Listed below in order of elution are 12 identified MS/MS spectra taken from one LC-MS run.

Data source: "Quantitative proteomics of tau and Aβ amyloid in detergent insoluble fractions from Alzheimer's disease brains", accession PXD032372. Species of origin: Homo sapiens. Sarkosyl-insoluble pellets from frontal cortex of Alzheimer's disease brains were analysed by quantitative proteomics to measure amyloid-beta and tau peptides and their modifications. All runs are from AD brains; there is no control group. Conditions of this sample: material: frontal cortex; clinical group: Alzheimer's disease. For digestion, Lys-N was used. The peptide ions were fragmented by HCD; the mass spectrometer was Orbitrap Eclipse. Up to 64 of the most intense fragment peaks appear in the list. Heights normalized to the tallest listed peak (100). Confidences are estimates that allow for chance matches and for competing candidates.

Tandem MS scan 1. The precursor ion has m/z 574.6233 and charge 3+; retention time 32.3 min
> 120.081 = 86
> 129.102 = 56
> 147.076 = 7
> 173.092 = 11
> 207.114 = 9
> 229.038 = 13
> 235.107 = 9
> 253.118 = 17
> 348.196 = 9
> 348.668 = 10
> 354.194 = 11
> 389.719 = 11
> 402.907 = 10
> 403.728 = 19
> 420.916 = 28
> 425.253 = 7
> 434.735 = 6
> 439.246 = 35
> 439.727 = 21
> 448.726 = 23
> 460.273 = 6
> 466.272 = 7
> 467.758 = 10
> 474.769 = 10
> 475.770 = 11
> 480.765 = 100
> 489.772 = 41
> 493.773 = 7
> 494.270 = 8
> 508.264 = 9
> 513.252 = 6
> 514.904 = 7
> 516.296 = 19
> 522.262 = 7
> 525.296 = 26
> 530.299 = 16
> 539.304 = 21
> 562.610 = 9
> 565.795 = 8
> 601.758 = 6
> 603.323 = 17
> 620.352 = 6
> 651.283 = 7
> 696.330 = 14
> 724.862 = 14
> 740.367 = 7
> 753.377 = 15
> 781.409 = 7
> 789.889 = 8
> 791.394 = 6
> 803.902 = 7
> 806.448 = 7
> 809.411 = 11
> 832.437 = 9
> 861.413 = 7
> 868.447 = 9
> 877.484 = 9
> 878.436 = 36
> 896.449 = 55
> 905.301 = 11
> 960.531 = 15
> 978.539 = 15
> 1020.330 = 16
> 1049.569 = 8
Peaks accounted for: 603.323 is b11^2; 724.862 is b13^2; 753.377 is b14^2; 803.902 is b15^2; 120.081 is b2-H2O^2; 522.262 is b5-NH3
First choice: KQQGPGRDPLQQDGTP
Conf.: good, 90%
Theoretical neutral mass: 1720.8493 Da | Explained intensity: 14% | Organism: Homo sapiens | Residues whose order the peaks leave open: K1-Q11, Q12-D13

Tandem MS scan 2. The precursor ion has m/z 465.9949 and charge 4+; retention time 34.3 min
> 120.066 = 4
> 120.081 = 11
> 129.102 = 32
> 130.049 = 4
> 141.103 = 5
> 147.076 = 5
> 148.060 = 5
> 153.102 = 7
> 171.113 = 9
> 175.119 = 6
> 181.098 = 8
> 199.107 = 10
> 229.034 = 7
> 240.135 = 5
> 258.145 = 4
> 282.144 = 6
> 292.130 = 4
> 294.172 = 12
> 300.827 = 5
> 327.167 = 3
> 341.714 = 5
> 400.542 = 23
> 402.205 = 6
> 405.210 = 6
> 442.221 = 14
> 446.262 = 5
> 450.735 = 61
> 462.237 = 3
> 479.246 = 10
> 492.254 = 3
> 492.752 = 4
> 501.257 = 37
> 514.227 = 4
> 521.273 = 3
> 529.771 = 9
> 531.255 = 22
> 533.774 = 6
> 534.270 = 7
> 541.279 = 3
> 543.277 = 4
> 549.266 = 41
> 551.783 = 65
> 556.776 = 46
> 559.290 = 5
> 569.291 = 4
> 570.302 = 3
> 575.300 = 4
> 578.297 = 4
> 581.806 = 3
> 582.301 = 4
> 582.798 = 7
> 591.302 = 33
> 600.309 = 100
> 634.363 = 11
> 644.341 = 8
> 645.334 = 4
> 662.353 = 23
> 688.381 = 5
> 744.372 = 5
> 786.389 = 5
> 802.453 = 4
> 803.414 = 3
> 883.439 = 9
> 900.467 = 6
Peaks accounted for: 175.119 is y1; 294.172 is y4^2; 803.414 is y6; 402.205 is y6^2; 900.467 is y7; 450.735 is y7^2; 300.827 is y7^3; 501.257 is y8^2; 551.783 is y9^2; 600.309 is y10^2; 400.542 is y10^3; 578.297 is y15^3; 258.145 is b2; 405.210 is b3; 462.237 is b4; 549.266 is b5; 662.353 is b6; 529.771 is b10^2; 570.302 is y4-NH3; 786.389 is y6-NH3; 883.439 is y7-NH3; 442.221 is y7-NH3^2; 492.254 is y8-H2O^2; 492.752 is y8-NH3^2; 543.277 is y9-NH3^2; 591.302 is y10-H2O^2; 240.135 is b2-H2O; 531.255 is b5-H2O; 644.341 is b6-H2O; 645.334 is b6-NH3; 521.273 is b10-NH3^2; 171.113 is int PT-CO; 181.098 is int PT-H2O; 199.107 is int PT; 292.130 is int FGS; 120.081 is Imm-F
First choice: KEFGSLPTTPSEQRQR
Conf.: firm, 99%
Theoretical neutral mass: 1859.9490 Da | Explained intensity: 73% | Organism: Homo sapiens | Residues whose order the peaks leave open: S11-E12, Q13-Q15

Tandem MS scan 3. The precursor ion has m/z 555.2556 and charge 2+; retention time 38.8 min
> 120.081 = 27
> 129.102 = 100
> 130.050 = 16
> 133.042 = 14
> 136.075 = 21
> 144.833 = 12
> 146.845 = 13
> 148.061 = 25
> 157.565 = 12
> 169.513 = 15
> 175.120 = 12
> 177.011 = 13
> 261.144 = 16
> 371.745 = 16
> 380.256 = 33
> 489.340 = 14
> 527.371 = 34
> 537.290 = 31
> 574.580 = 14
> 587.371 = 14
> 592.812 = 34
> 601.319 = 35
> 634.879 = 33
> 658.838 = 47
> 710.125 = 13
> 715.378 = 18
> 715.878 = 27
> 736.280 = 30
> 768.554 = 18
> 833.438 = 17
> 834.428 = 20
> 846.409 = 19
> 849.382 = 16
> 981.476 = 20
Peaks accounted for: 148.061 is y1; 261.144 is y2; 736.280 is b6; 849.382 is b7; 130.050 is y1-H2O
First choice: KM(ox)SDEEILE
Conf.: good, 90%
Theoretical neutral mass: 1108.4958 Da | Explained intensity: 13% | Organism: Homo sapiens | Residues whose order the peaks leave open: K1-E6

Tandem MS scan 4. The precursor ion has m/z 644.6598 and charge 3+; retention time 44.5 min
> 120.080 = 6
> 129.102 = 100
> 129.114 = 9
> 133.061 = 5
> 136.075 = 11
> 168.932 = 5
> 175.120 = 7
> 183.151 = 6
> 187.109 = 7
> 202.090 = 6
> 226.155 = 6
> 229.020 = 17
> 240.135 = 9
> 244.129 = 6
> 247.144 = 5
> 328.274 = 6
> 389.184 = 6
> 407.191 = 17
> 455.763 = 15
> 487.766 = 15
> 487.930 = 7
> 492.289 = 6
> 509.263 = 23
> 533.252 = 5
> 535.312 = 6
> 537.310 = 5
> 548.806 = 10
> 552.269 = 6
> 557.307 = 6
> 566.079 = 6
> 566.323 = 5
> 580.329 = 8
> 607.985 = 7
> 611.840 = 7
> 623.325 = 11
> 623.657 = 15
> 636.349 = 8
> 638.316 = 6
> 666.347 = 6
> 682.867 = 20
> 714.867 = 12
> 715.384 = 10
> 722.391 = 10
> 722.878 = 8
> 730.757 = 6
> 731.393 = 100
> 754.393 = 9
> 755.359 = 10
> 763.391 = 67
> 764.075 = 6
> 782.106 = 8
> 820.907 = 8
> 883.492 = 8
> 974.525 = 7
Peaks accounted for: 175.120 is y1; 974.525 is y9; 487.766 is y9^2; 666.347 is y12^2; 714.867 is y13^2; 763.391 is y14^2; 509.263 is y14^3; 820.907 is y15^2; 407.191 is b3; 455.763 is y9-CH4SO^2; 682.867 is y13-CH4SO^2; 731.393 is y14-CH4SO^2; 754.393 is y14-H2O^2; 389.184 is b3-H2O; 623.325 is p-CH4SO^3; 552.269 is int PPLED; 129.114 is Imm-R; 136.075 is Imm-Y; 623.657 is p-CH4SO^3 M+1
First choice: KYDPPLEDGAM(ox)PSARLR
Conf.: good, 90%
Theoretical neutral mass: 1930.9571 Da | Explained intensity: 52% | Organism: Homo sapiens | Residues whose order the peaks leave open: K1-Y2, L6-D8, G9-L16

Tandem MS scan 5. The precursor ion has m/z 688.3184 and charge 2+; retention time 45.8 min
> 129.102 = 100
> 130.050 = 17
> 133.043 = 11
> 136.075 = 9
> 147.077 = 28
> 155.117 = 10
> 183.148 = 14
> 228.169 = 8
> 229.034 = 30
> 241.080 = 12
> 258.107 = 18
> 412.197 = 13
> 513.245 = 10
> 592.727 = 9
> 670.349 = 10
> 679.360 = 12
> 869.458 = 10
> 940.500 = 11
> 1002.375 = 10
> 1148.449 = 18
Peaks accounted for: 147.077 is y1; 1148.449 is y10; 228.169 is b2; 869.458 is b8; 940.500 is b9; 130.050 is y1-NH3; 258.107 is y2-H2O; 412.197 is int PGAW; 513.245 is int PGAWT; 133.043 is Imm-C(cam)
First choice: KVPGAWTEAC(cam)EQ
Conf.: good, 90%
Theoretical neutral mass: 1374.6238 Da | Explained intensity: 40% | Organism: Homo sapiens | Residues whose order the peaks leave open: K1-V2, P3-E8, C10-E11

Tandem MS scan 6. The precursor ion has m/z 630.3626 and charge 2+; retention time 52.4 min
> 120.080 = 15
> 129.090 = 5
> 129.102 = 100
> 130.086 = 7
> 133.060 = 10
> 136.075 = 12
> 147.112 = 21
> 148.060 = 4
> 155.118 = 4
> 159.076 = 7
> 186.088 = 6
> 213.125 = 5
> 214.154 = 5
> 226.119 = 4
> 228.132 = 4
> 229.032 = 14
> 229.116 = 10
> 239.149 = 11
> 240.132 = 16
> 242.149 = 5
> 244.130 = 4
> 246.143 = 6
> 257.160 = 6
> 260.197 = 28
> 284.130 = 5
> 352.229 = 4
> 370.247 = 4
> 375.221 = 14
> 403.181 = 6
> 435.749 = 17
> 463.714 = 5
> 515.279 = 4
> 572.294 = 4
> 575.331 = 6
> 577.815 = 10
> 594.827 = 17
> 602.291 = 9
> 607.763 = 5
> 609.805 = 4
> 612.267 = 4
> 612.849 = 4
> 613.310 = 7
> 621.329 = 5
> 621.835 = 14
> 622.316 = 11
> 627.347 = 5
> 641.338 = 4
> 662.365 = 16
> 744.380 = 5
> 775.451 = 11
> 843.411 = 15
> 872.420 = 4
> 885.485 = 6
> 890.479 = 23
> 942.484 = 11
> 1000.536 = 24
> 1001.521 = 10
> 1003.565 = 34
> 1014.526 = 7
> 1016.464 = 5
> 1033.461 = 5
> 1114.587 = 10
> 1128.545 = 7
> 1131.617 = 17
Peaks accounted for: 147.112 is y1; 260.197 is y2; 375.221 is y3; 575.331 is y5; 662.365 is y6; 775.451 is y7; 890.479 is y8; 1003.565 is y9; 1131.617 is y10; 257.160 is b2; 370.247 is b3; 1000.536 is b9; 129.102 is y1-H2O; 130.086 is y1-NH3; 1114.587 is y10-NH3; 239.149 is b2-H2O; 240.132 is b2-NH3; 352.229 is b3-H2O; 403.181 is int STVD
First choice: KQIDLSTVDLK
Conf.: firm, 99%
Theoretical neutral mass: 1258.7133 Da | Explained intensity: 52% | Organism: Homo sapiens | Residues whose order the peaks leave open: T7-V8

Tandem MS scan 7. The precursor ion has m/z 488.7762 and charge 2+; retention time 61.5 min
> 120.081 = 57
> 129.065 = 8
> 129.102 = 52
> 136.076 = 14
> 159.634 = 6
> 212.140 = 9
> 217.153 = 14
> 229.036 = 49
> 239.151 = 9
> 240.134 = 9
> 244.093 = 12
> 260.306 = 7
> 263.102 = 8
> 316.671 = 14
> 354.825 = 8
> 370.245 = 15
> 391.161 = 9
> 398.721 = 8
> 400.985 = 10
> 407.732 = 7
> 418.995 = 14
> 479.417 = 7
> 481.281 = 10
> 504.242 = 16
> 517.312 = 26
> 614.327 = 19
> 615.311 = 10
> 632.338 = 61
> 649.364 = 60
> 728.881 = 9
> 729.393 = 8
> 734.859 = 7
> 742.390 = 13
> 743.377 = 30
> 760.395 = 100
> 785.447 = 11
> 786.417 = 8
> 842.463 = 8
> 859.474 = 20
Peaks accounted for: 217.153 is y2; 370.245 is b3; 517.312 is b4; 632.338 is b5; 316.671 is b5^2; 760.395 is b6; 859.474 is b7; 239.151 is b2-H2O; 240.134 is b2-NH3; 614.327 is b5-H2O; 615.311 is b5-NH3; 742.390 is b6-H2O; 743.377 is b6-NH3; 244.093 is int DQ; 263.102 is int FD; 391.161 is int FDQ; 504.242 is int QLFD; 120.081 is Imm-F
First choice: KQLFDQVV
Conf.: firm, 99%
Theoretical neutral mass: 975.5389 Da | Explained intensity: 58% | Residues whose order the peaks leave open: K1-L3

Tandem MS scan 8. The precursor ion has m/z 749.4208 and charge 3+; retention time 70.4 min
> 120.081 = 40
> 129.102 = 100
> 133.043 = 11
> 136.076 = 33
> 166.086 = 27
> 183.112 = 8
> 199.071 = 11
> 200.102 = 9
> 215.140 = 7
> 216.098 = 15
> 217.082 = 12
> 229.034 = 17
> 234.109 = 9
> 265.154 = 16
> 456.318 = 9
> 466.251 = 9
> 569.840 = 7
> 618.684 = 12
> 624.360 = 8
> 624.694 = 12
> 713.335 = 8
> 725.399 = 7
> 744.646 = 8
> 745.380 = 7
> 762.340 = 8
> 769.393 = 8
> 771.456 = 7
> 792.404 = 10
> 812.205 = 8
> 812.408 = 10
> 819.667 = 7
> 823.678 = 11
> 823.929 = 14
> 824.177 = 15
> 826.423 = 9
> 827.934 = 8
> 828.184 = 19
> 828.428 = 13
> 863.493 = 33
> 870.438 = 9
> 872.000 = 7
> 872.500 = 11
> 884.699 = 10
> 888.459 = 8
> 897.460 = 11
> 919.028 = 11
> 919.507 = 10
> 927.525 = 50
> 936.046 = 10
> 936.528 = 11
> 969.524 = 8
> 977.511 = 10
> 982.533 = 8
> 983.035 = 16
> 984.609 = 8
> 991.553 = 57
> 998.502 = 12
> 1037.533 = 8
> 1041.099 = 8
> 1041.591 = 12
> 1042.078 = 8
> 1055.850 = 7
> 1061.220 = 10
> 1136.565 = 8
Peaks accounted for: 166.086 is y1; 265.154 is y2; 456.318 is b4; 984.609 is b9; 863.493 is b16^2; 927.525 is b17^2; 991.553 is b18^2; 569.840 is b11-H2O^2; 983.035 is b18-NH3^2; 120.081 is Imm-F
First choice: KTILKDATLTALDRGQQQVF
Conf.: good, 90%
Theoretical neutral mass: 2245.2430 Da | Explained intensity: 29% | Organism: Homo sapiens | Residues whose order the peaks leave open: K1-L4, K5-L9, T10-Q16

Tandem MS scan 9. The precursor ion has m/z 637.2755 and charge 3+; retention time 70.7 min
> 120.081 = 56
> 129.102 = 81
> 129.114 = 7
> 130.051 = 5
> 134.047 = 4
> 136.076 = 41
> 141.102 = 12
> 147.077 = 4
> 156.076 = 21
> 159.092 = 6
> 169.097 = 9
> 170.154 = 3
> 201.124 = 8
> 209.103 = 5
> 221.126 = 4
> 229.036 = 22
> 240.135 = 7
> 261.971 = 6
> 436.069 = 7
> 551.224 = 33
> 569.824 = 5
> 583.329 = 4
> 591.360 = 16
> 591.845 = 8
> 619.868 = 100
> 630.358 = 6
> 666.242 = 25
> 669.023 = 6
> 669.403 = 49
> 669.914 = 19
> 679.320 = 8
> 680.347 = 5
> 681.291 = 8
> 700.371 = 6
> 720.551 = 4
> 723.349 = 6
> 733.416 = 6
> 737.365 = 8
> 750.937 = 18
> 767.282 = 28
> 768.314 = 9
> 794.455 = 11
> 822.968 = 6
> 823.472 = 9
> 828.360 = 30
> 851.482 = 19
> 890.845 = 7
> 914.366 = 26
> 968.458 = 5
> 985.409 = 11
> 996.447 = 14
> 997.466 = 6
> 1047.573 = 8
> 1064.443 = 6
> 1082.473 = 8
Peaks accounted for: 551.224 is y4; 914.366 is y7; 985.409 is y8; 681.291 is b5; 828.360 is b6; 996.447 is b8; 1064.443 is y9-H2O; 968.458 is a8; 120.081 is Imm-F; 129.114 is Imm-R; 136.076 is Imm-Y
First choice: KYEEMFPAFTDSREC(cam)
Conf.: good, 90%
Theoretical neutral mass: 1908.8022 Da | Explained intensity: 28% | Organism: Homo sapiens | Residues whose order the peaks leave open: K1-M5, F9-D11, S12-C15

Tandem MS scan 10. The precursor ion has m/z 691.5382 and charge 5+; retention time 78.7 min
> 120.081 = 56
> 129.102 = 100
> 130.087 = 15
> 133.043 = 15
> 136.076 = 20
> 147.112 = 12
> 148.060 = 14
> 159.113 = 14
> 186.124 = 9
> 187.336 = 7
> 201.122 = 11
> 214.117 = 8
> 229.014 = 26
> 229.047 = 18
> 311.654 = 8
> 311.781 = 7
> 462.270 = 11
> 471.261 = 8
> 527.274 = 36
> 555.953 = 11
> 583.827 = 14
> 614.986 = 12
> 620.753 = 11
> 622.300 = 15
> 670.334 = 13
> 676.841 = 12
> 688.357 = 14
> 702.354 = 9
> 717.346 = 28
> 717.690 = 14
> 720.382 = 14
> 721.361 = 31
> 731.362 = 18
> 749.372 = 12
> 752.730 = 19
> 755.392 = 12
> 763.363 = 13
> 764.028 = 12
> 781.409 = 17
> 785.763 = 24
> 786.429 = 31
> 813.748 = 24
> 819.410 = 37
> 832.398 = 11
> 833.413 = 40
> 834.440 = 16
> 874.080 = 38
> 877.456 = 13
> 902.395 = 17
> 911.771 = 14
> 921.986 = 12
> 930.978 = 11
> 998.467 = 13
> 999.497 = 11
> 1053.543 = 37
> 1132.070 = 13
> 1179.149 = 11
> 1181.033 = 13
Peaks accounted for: 147.112 is y1; 1053.543 is y9; 527.274 is y9^2; 731.362 is y19^3; 874.080 is y23^3; 911.771 is y24^3; 462.270 is b4; 622.300 is b5; 311.654 is b5^2; 721.361 is b6; 834.440 is b7; 902.395 is b15^2; 763.363 is b20^3; 833.413 is b22^3; 129.102 is y1-H2O; 130.087 is y1-NH3; 781.409 is y14-H2O^2; 120.081 is Imm-F; 133.043 is Imm-C(cam)
First choice: KFSVC(cam)VLGDQQHC(cam)DEAKAVDIPHMDIEALK
Conf.: good, 90%
Theoretical neutral mass: 3452.6527 Da | Explained intensity: 47% | Organism: Homo sapiens | Residues whose order the peaks leave open: K1-V4, G8-Q11, H12-E15, A16-D20, H23-L29

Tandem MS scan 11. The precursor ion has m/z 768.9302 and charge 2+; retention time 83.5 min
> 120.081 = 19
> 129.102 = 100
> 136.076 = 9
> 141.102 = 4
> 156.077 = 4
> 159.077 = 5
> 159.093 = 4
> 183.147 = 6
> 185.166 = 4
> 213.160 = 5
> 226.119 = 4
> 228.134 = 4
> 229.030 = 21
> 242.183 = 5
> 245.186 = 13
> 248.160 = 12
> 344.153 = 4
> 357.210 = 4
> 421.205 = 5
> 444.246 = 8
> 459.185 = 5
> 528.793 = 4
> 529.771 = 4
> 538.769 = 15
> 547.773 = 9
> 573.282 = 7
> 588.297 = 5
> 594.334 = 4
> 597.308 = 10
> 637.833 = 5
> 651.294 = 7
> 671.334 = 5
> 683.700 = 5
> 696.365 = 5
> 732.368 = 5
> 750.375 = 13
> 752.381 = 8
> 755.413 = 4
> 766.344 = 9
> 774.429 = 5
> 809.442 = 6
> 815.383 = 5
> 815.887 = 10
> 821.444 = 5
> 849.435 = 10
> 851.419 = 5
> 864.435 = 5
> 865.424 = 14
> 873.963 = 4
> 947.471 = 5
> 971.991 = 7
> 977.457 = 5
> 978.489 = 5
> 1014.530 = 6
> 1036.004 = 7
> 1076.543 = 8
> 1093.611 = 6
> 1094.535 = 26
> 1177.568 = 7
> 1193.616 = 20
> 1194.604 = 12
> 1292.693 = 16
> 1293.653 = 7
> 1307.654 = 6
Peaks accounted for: 245.186 is y2; 1093.611 is y10; 444.246 is b4; 1094.535 is b10; 547.773 is b10^2; 1193.616 is b11; 597.308 is b11^2; 226.119 is b2-H2O; 538.769 is b10-H2O^2; 588.297 is b11-H2O^2; 637.833 is b12-H2O^2; 421.205 is int PPPE; 651.294 is int PPPETE
First choice: KDVTPPPETEVVLI
Conf.: good, 90%
Theoretical neutral mass: 1535.8447 Da | Explained intensity: 23% | Organism: Homo sapiens | Residues whose order the peaks leave open: K1-T4, P5-E10

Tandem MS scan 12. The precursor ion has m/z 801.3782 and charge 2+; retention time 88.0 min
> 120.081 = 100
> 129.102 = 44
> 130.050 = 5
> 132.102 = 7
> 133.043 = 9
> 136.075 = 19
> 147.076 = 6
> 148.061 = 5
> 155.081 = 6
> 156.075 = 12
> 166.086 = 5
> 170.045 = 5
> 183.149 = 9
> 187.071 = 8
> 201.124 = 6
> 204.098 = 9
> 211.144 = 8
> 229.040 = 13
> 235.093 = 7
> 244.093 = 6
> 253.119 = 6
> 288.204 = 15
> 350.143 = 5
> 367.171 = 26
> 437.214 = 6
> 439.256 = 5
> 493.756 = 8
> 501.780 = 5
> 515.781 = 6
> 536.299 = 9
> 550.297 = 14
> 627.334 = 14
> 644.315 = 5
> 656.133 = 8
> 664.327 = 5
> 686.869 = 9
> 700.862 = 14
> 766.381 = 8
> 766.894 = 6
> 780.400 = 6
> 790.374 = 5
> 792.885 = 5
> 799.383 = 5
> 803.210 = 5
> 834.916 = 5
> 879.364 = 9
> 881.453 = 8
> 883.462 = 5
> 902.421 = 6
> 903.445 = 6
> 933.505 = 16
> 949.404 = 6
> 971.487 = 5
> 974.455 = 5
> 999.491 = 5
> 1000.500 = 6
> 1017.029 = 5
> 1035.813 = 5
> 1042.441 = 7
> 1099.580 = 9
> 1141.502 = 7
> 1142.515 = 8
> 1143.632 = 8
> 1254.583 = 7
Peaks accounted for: 148.061 is y1; 235.093 is y2; 879.364 is b7; 1042.441 is b8; 1141.502 is b9; 1254.583 is b10; 130.050 is y1-H2O; 120.081 is Imm-F; 133.043 is Imm-C(cam); 136.075 is Imm-Y; 1142.515 is b9 M+1
First choice: KC(cam)EFQDAYVLLSE
Conf.: firm, 99%
Theoretical neutral mass: 1600.7443 Da | Explained intensity: 29% | Organism: Homo sapiens | Residues whose order the peaks leave open: K1-A7